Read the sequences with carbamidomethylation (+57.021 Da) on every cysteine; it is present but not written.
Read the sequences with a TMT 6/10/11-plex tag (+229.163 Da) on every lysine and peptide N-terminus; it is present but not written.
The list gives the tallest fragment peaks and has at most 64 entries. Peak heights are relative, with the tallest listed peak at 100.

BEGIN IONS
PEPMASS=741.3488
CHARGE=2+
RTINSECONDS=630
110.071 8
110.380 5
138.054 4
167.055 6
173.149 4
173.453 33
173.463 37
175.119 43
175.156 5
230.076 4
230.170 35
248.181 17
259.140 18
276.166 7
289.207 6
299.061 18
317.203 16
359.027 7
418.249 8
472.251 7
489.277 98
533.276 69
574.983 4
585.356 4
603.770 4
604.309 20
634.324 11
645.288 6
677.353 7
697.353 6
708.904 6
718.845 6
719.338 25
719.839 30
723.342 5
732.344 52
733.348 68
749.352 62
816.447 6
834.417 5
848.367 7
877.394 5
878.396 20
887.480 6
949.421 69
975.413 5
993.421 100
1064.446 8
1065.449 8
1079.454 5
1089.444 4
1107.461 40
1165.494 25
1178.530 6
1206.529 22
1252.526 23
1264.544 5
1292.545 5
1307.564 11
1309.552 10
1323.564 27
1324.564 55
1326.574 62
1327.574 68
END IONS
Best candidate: STDTDEDNVTR
How sure: near certain
Chemical formula: C55[13C]4H97N16[15N]O27 | Calculated monoisotopic mass: 1480.6844 Da | Explained intensity: 61% | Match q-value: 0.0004
Fragment annotation:
- y1+, 175.119
- internal DN, 230.076
- cleaved tag, 230.170
- y2-NH3+, 259.140
- y2+, 276.166
- a1+, 289.207
- b1+, 317.203
- b2+, 418.249
- y4-NH3+, 472.251
- y4+, 489.277
- b3+, 533.276
- y5+, 604.309
- b4+, 634.324
- precursor-H2O++, 732.344
- y6+, 733.348
- b5+, 749.352
- y7+, 848.367
- b6+, 878.396
- y8+, 949.421
- b7-H2O+, 975.413
- b7+, 993.421
- y9+, 1064.446
- y9+ isotope, 1065.449
- b8-H2O+, 1089.444
- b8+, 1107.461
- y10+, 1165.494
- a9+, 1178.530
- b9+, 1206.529

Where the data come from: Taxonomy: Homo sapiens. Conditions of this sample: material: sperm from semen; clinical group: normal. The sample was digested using trypsin. Instrument used: Orbitrap Fusion. Fragmentation used: HCD.